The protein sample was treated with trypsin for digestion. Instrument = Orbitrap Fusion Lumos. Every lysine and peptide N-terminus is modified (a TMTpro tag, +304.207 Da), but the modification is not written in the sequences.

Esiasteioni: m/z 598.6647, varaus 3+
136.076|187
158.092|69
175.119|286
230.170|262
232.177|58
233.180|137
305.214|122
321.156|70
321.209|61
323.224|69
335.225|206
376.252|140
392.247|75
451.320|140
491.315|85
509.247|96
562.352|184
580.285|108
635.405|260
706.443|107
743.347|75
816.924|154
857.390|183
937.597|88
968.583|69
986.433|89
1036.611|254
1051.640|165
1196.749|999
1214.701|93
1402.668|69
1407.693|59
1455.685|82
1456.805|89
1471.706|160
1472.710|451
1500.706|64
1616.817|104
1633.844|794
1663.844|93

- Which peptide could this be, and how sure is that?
  AKENYAGNYR
Match confidence: 0.99

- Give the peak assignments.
  - y1, 175.119
- y4, 509.247
- y5, 580.285
- y6, 743.347
- y7, 857.390
- y8, 986.433
- b1, 376.252
- b3, 937.597
- b4, 1051.640
- b5, 1214.701
- b8, 1456.805
- y1-NH3, 158.092
- y2-NH3, 321.156
- immonium Y, 136.076
- intact tag, 305.214

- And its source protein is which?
  Myosin-binding protein C, slow-type (Mybpc1, A0A571BEN1), residues 119 to 128.

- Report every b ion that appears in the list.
  b1, b3, b4, b5 and b8.

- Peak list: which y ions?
  y1, y4, y5, y6, y7 and y8.